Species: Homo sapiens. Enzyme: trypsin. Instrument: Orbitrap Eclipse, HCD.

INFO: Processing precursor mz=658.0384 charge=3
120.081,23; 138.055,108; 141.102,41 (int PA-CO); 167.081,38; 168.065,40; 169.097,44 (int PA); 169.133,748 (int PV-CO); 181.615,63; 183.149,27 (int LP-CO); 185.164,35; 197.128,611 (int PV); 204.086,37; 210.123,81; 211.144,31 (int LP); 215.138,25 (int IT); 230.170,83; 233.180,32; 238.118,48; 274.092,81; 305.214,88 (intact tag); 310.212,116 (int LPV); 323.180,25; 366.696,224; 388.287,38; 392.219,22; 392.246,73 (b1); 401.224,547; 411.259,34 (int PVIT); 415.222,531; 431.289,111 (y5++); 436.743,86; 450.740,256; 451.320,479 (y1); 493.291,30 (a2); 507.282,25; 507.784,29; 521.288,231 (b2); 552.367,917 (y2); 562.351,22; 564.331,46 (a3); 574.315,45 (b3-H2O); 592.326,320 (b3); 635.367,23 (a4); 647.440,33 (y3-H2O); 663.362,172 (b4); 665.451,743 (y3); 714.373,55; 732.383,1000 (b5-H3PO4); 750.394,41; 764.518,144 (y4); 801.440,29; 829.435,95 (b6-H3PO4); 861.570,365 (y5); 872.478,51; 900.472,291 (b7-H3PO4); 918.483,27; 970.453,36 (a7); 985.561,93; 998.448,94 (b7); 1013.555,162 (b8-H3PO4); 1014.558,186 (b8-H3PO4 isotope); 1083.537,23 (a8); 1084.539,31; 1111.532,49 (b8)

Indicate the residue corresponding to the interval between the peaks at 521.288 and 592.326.
Observed difference: 71.038. Matching residue: alanine (A). Residue mass: 71.037.

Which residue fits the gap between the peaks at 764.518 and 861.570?
The gap is 97.052, which matches proline (P), residue mass 97.053.

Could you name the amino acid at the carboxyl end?
K, lysine.

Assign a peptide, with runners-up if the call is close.
[+304.2071]-SEAAS[+79.9663]PALPVITK[+304.2071]
ID confidence: 0.99

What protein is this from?
Forkhead box protein C2 (FOXC2, Q99958), residues 215 to 227.